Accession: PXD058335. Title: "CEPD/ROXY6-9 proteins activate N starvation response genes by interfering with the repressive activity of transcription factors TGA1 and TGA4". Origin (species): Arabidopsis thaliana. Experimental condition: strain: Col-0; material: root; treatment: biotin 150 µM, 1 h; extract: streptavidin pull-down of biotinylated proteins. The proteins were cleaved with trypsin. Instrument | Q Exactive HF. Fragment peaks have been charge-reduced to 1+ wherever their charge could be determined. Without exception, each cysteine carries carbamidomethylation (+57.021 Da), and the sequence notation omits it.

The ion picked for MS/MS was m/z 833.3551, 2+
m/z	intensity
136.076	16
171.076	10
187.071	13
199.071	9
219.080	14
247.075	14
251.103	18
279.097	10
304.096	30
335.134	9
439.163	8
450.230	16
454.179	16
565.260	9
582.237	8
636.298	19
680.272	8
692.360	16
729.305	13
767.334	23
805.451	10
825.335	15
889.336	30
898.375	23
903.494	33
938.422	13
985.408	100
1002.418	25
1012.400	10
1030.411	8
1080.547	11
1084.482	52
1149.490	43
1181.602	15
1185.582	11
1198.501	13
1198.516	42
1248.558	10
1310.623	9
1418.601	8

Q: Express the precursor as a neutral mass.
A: In daltons, 1664.696, from (m/z − 1.00728) × 2.

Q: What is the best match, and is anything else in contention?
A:
1. GESGSVFLCFQCM(ox)K [secure, 99%]

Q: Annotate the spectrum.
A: 454.179 -> y3; 582.237 -> y4; 729.305 -> y5; 889.336 -> y6; 1002.418 -> y7; 1149.490 -> y8; 1248.558 -> y9; 187.071 -> b2; 1084.482 -> b10; 825.335 -> y6-CH4SO; 938.422 -> y7-CH4SO

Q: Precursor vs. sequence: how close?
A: Calc. m/z 833.3571, error -2.4 ppm.